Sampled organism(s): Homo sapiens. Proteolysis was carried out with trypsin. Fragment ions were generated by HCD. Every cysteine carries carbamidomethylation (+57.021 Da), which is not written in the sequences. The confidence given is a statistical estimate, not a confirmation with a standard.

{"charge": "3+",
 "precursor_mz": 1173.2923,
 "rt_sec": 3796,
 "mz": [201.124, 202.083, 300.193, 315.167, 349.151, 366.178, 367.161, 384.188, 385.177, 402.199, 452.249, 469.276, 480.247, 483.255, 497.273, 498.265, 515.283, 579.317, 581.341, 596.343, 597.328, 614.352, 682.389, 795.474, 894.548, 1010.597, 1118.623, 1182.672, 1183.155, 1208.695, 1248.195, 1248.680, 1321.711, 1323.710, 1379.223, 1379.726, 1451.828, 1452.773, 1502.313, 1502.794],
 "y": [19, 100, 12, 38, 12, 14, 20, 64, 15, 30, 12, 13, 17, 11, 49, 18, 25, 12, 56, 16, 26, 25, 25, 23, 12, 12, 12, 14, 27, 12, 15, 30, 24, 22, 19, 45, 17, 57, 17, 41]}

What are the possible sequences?
SNISLVFDFMETDLEVIIKDNSLVLTPSHIK - 99%

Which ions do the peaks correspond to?
mz,ion
581.34,y5
682.39,y6
795.47,y7
894.55,y8
1208.70,y11
1451.83,y13
1321.71,y23++
1379.22,y24++
202.08,b2
315.17,b3
402.20,b4
515.28,b5
614.35,b6
384.19,b4-H2O
497.27,b5-H2O
596.34,b6-H2O
597.33,b6-NH3
201.12,int. IS
300.19,int. SLV
1379.73,y24++ isotope

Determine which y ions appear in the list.
y5, y6, y7, y8, y11, y13, y23 and y24.